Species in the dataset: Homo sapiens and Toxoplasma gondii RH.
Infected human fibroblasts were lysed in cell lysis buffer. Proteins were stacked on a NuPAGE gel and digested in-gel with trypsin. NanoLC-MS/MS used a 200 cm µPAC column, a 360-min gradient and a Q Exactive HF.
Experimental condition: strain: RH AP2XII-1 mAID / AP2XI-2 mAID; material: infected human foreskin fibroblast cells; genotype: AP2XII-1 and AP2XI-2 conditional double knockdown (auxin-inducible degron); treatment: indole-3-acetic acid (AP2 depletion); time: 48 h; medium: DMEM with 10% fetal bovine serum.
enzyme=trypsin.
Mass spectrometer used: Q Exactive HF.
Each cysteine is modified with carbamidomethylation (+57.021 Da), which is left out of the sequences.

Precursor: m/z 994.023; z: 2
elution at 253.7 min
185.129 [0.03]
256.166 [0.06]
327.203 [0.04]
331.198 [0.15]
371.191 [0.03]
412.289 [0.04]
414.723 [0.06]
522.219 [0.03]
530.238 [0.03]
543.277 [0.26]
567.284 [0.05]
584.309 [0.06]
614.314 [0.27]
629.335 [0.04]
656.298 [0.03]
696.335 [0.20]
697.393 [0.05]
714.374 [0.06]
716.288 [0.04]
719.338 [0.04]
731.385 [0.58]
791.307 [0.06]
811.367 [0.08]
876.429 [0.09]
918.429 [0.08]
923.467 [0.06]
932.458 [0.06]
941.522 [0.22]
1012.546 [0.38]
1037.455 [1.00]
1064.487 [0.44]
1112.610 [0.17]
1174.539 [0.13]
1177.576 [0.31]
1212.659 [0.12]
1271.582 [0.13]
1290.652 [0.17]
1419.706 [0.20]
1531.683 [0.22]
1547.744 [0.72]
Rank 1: LAAALGAEIISTFDAPDPSK
Confidence: almost certain
Also possible: none close
Formula: C89H143N21O30 | Share of listed intensity explained: 40% | Bond coverage: 11 of 19 | Species: Toxoplasma gondii | Residues the ladder does not order: L1-A2, G6-A7, S11-D14, P16-D17, P18-K20
Ion assignments:
331.198  y3
543.277  y5
614.314  y6
1064.487  y10
1177.576  y11
1290.652  y12
1419.706  y13
1547.744  y15
185.129  b2
256.166  b3
327.203  b4
697.393  b8
371.191  LGAE internal